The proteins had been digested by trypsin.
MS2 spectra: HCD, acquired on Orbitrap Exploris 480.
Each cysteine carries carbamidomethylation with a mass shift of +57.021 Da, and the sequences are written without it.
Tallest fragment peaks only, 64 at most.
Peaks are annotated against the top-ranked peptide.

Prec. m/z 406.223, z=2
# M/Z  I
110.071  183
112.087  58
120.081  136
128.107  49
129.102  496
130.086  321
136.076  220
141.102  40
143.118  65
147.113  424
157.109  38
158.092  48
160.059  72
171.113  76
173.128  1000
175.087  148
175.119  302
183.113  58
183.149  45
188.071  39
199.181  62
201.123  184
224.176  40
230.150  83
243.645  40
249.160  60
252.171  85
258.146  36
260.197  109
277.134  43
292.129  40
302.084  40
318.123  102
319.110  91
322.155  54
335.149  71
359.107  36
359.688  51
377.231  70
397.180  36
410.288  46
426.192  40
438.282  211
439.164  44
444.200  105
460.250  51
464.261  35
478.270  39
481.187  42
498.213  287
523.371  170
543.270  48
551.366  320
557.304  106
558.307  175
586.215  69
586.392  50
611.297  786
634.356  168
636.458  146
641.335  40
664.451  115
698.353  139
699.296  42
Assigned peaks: y1 (147.113) | y2 (260.197) | y4 (478.270) | y5 (641.335) | y6 (698.353) | b2 (171.113) | y1-H2O (129.102) | y1-NH3 (130.086) | y6-CH4SO (634.356) | a2 (143.118) | imm Y (136.076)
Top candidate: IGYAM(ox)IK
Reliability: 0.98
Alternative assignments: none
Mods: oxidation on M5
Backbone bonds with an ion: 5 of 6
Measured neutral mass: 810.431 Da